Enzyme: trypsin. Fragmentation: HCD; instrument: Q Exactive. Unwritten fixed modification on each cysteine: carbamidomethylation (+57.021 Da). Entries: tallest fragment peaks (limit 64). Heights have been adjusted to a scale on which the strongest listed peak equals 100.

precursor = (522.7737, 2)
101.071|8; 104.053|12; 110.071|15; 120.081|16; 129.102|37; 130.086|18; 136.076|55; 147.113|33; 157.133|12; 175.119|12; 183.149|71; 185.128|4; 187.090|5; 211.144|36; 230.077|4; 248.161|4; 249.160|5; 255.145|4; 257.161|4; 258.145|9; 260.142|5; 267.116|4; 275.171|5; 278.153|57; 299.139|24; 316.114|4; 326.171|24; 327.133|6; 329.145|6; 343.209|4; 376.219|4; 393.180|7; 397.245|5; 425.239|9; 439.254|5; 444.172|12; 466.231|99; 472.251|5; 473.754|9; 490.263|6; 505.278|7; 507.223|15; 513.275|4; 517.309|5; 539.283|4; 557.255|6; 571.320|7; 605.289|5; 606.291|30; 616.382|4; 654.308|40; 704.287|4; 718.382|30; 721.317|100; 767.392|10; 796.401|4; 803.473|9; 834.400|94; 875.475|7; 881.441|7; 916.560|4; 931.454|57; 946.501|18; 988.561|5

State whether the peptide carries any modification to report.
No modification to report.

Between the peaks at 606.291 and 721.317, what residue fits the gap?
The gap equals 115.026 and corresponds to aspartate (D), which has a residue mass of 115.027.

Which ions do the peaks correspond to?
immonium M = 104.053; y1-H2O = 129.102; y1-NH3 = 130.086; y1 = 147.113; a2 = 183.149; b2 = 211.144; int ND = 230.077; y2-H2O = 260.142; y2 = 278.153; int PLD = 326.171; int DVN = 329.145; y3 = 393.180; int PLDV = 425.239; b4 = 439.254; int DVND = 444.172; y8²⁺ = 466.231; y4 = 507.223; int PLDVN = 539.283; y5 = 606.291; int PLDVND = 654.308; y6-NH3 = 704.287; y6 = 721.317; b7 = 767.392; y7 = 834.400; y8 = 931.454

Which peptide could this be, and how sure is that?
#1 IPLDVNDMK	confident, 99%

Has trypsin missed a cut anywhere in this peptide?
No missed sites.

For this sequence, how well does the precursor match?
Theoretical m/z = 522.7733, thus error = +0.7 ppm.